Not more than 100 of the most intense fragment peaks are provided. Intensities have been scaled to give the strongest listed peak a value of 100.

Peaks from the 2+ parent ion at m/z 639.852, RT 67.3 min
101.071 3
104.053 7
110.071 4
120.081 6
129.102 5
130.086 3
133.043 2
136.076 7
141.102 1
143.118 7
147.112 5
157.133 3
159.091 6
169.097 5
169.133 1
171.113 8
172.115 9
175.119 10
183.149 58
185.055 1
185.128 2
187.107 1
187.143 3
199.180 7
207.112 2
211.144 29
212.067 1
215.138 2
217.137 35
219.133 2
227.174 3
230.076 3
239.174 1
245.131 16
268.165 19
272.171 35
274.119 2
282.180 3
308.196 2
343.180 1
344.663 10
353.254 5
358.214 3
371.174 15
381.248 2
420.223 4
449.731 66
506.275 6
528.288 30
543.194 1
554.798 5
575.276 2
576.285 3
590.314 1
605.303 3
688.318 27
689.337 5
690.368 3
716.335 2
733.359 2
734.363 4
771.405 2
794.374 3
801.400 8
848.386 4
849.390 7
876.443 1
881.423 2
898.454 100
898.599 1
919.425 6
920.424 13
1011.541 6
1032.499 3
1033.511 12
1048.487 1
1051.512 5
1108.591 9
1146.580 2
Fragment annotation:
y1 +R: 175.119
y6: 528.288
y7 +C(cam): 688.318
y7 2+: 344.663
y8 +I: 801.400
y9 +P: 898.454
y9 2+: 449.731
y10 +L: 1011.541
y10 2+: 506.275
y11 +P: 1108.591
y11 2+: 554.798
y12 2+ +A: 590.314
b2 +VA: 171.113
b3 +P: 268.165
b4 +L: 381.248
y9-NH3: 881.423
a2: 143.118
a4: 353.254
int AP-CO: 141.102
int AP: 169.097
int PL-CO: 183.149
int PL: 211.144
int IC(cam): 274.119
int APL: 282.180
int PLP: 308.196
int PIC(cam): 371.174
imm C(cam): 133.043
Best match: VAPLPIC(cam)PGGAAR
Confidence: confident, 99%
Chemical formula: C56H95N17O15S
Monoisotopic mass: 1277.6914 Da
Share of listed intensity explained: 62%
Bonds covered: 8 of 12
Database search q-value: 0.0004
Species: Homo sapiens
Cleavage: one end was not made by the enzyme
Order not fixed by the main ion series: P8-A12

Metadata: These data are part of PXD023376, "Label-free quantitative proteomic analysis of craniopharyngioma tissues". The sample under study is from Homo sapiens. The sample: material: tumor tissue; clinical group: adamantinomatous craniopharyngioma. The protein sample was treated with trypsin for digestion. Which instrument and fragmentation? Q Exactive Plus and HCD.